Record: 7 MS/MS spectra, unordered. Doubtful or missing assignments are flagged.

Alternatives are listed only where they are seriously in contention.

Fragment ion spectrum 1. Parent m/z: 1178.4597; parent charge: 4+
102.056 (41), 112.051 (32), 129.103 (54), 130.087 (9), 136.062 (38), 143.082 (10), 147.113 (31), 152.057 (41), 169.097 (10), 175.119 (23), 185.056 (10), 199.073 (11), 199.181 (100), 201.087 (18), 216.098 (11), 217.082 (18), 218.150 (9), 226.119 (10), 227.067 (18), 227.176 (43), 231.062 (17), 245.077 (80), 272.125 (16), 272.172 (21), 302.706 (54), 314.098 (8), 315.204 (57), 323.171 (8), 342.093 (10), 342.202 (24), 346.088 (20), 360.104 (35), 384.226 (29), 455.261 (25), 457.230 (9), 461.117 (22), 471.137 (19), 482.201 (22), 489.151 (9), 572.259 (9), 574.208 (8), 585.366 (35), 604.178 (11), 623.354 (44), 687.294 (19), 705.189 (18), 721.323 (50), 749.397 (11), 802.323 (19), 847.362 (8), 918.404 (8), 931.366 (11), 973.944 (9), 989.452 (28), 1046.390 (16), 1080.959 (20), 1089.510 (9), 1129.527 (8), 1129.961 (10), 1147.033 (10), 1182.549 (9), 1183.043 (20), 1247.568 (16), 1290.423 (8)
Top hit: no reliable match

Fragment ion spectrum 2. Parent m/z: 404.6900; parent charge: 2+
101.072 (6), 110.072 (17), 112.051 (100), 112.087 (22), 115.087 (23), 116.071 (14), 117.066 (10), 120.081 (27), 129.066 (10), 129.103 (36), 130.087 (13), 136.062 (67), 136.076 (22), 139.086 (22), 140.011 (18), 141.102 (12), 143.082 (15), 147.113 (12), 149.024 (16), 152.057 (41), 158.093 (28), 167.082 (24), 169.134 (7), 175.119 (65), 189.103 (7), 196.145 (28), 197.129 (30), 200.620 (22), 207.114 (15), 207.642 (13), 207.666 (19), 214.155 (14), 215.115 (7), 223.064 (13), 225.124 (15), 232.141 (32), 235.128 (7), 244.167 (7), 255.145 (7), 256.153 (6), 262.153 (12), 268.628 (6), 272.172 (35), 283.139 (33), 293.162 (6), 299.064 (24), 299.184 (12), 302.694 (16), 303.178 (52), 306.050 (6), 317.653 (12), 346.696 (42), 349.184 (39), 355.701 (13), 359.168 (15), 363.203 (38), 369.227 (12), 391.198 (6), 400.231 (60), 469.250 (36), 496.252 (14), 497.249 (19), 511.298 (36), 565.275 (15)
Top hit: QLS[Phospho]PAGR (99%)
Ions assigned: 101.072 (a1), 112.087 (Imm-R-NH3), 158.093 (y1-NH3), 175.119 (y1), 200.620 (y4 2+), 214.155 (a2), 215.115 (y2-NH3), 225.124 (b2-NH3), 232.141 (y2), 235.128 (y5-H3PO4 2+), 303.178 (y3), 355.701 (prec-H3PO4 2+), 400.231 (y4), 469.250 (y5-H3PO4)

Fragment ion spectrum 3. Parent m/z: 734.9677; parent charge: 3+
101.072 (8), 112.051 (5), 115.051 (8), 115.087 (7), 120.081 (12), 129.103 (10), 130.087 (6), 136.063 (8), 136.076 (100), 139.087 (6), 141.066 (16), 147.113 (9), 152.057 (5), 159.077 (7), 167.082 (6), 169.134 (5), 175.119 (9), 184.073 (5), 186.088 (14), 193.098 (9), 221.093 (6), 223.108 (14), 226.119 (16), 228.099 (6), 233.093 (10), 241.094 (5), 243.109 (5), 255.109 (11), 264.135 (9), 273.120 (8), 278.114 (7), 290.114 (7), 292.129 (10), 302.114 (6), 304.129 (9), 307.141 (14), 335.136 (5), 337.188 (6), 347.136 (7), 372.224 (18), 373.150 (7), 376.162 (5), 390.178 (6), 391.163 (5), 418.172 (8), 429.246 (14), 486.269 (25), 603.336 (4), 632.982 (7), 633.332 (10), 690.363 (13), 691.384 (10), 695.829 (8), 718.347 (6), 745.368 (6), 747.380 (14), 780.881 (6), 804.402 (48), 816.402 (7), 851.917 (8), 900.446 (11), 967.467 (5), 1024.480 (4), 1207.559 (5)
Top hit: GGASYGGGYQNS[Phospho]GYGGGFGGPQK (95%)
Ions assigned: 101.072 (Imm-Q), 115.051 (b2), 120.081 (Imm-F), 129.103 (y1-H2O), 130.087 (y1-NH3), 136.076 (Imm-Y), 141.066 (internal AS-H2O), 147.113 (y1), 159.077 (internal AS), 186.088 (b3), 193.098 (internal YG-CO), 221.093 (internal YG), 226.119 (internal PQ), 243.109 (internal QN), 255.109 (b4-H2O), 264.135 (internal YQ-CO), 273.120 (b4), 278.114 (internal YGG), 292.129 (internal YQ), 335.136 (internal YGGG), 372.224 (y3), 418.172 (b5-H2O), 429.246 (y4), 486.269 (y5), 633.332 (y6), 690.363 (y7), 747.380 (y8), 804.402 (y9), 967.467 (y10), 1024.480 (y11), 1207.559 (y13-H3PO4)

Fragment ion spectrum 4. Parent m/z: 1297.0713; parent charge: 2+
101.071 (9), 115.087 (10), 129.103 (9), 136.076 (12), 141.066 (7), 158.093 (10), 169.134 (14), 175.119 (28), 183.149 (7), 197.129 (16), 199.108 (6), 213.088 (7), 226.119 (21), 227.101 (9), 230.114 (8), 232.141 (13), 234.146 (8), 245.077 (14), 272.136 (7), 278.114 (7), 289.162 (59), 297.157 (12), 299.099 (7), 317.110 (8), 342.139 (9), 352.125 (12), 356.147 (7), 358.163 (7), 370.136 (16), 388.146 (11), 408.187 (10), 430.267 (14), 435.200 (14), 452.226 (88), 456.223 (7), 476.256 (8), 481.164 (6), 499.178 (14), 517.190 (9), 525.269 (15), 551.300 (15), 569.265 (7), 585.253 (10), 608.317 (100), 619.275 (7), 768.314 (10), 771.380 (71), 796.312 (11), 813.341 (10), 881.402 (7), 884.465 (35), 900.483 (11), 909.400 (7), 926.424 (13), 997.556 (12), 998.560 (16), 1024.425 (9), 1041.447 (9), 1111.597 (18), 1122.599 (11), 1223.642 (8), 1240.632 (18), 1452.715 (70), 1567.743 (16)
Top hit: no reliable match

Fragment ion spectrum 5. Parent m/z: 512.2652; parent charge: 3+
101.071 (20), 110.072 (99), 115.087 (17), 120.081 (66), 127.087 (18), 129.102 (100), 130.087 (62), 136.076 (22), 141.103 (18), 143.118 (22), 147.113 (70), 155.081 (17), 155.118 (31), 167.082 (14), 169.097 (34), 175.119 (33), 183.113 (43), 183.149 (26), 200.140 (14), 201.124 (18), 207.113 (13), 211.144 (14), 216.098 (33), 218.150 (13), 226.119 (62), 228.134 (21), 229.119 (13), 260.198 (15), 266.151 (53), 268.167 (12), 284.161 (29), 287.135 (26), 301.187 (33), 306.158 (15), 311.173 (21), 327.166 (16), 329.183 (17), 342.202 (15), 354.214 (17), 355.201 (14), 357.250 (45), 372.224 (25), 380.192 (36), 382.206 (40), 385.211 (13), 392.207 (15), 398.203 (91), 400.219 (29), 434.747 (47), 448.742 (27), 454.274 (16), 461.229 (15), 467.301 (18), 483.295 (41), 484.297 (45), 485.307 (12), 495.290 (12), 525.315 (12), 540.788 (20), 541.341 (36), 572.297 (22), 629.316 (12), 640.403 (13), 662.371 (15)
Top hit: RSMS[Phospho]KGPAVPSPLK (50%) or RS[Phospho]MSKGPAVPSPLK (50%)
Positional isomers that this scan does not fully resolve.
Ions assigned (top candidate): 129.102 (y1-H2O), 130.087 (y1-NH3), 147.113 (y1), 260.198 (y2), 357.250 (y3), 448.742 (b9-H3PO4 2+), 540.788 (b11-H3PO4 2+), 541.341 (y5), 572.297 (b5-H3PO4), 629.316 (b6-H3PO4), 640.403 (y6)

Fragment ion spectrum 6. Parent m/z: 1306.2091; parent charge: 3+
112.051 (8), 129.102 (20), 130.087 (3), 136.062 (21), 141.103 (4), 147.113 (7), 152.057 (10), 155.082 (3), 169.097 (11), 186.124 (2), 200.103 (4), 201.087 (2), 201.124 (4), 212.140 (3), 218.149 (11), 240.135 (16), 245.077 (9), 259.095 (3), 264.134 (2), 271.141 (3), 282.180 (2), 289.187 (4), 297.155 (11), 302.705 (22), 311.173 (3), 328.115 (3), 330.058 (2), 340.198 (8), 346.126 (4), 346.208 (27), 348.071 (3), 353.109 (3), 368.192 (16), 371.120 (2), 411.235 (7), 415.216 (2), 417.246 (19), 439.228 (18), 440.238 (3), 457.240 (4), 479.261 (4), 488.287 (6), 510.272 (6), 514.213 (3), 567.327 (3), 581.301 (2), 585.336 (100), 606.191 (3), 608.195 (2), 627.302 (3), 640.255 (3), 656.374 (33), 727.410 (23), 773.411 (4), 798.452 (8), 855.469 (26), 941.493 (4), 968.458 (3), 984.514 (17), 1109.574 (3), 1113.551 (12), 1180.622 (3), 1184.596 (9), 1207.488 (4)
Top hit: no confident match

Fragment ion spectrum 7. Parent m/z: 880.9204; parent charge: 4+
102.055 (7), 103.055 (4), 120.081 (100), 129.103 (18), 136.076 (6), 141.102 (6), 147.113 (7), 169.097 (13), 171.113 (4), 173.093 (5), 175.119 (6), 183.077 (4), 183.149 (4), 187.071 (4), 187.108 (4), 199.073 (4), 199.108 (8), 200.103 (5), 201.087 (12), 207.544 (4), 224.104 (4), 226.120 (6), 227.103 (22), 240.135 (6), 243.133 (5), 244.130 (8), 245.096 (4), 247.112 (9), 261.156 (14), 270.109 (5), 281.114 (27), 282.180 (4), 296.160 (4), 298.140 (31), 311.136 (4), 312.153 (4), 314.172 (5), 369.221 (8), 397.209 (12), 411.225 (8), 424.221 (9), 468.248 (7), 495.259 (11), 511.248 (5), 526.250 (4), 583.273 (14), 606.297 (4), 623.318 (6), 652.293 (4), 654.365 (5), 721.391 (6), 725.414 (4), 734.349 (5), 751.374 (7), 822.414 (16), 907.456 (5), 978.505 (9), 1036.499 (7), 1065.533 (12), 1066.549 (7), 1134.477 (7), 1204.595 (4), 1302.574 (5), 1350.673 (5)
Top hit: EAIAGS[Phospho]PLGEEPAIESAAPEAVADVSGVAQQAYNK as its M+1 isotope (99%)
Ions assigned: 102.055 (a1), 129.103 (y1-H2O), 136.076 (Imm-Y), 147.113 (y1), 173.093 (a2), 183.077 (b2-H2O), 201.087 (b2), 240.135 (internal AAP), 244.130 (y2-NH3), 261.156 (y2), 282.180 (internal PAI), 296.160 (b3-H2O), 298.140 (internal EPA), 314.172 (b3), 397.209 (internal PLGE), 411.225 (internal EPAI), 424.221 (y3), 468.248 (internal PEAVA), 495.259 (y4), 511.248 (b6-H3PO4), 526.250 (internal PLGEE), 583.273 (internal PEAVAD), 606.297 (y5-NH3), 623.318 (y5), 721.391 (b8-H3PO4), 734.349 (y6-NH3), 751.374 (y6), 822.414 (y7), 907.456 (b10-H3PO4), 978.505 (y9), 1036.499 (b11-H3PO4), 1065.533 (y10), 1066.549 (y10 13C), 1134.477 (b11), 1204.595 (b13-H3PO4), 1302.574 (b13), 1350.673 (y13)

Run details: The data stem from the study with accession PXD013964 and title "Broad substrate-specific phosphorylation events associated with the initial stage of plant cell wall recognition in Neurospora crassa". Source organism: Neurospora crassa. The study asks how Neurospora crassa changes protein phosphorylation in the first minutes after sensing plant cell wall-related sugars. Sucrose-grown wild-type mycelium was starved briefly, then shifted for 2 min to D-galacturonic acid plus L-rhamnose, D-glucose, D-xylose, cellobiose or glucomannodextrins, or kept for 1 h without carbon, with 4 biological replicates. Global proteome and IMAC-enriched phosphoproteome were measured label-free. Spectrometer: Q Exactive.